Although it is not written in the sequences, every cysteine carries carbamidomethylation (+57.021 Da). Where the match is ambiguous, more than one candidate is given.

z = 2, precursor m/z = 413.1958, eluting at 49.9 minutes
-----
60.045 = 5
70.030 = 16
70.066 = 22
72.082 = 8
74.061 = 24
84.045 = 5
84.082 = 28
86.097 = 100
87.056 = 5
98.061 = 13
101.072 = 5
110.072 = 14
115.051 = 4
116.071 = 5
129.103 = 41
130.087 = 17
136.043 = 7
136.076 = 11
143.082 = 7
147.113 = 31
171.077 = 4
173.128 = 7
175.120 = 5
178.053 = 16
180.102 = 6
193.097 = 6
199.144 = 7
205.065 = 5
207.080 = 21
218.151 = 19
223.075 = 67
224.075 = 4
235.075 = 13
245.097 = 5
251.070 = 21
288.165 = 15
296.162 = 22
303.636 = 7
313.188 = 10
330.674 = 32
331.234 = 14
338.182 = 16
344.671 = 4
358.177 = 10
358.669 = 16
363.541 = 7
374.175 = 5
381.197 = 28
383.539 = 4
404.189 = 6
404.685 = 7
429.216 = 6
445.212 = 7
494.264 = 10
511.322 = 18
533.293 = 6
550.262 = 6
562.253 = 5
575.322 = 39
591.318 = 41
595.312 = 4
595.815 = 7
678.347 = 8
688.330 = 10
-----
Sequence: M(ox)SPM(diox)IAK (confidence 90%)
Mods: oxidation on M1 and dioxidation on M4
Chemical formula: C33H60N8O12S2
Calculated mass: 824.3772 Da
Error: -0.2 ppm
Backbone bonds with an ion: 6 of 6
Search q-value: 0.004
Source protein: RNA polymerase-associated protein CTR9 (CTR9, P89105)
Precursor neutral mass: 824.377 Da
Fragment matches:
m/z 60.045: S immonium
m/z 70.066: P immonium
m/z 84.082: K-NH3 immonium
m/z 86.097: L/I immonium
m/z 129.103: y1-H2O+
m/z 130.087: y1-NH3+
m/z 147.113: y1+
m/z 171.077: b2-CH4SO+
m/z 207.080: a2+
m/z 218.151: y2+
m/z 235.075: b2+
m/z 296.162: y5++
m/z 330.674: y6-H2O++
m/z 331.234: y3+
m/z 374.175: internal PM(diox)I
m/z 381.197: precursor-CH4SO++
m/z 404.189: precursor-H2O++
m/z 404.685: precursor-NH3++
m/z 445.212: internal PM(diox)IA
m/z 494.264: y4+
m/z 591.318: y5+
m/z 678.347: y6+

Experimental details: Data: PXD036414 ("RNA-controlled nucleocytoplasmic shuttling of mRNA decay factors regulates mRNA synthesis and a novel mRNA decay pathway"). Sample organism: Saccharomyces cerevisiae. Sample details: treatment: anti-FLAG pull-down (bait Xrn1-FLAG); extract: SDS-PAGE in-gel tryptic digest. Peptides were generated by digestion with trypsin. These are HCD spectra acquired on Q Exactive.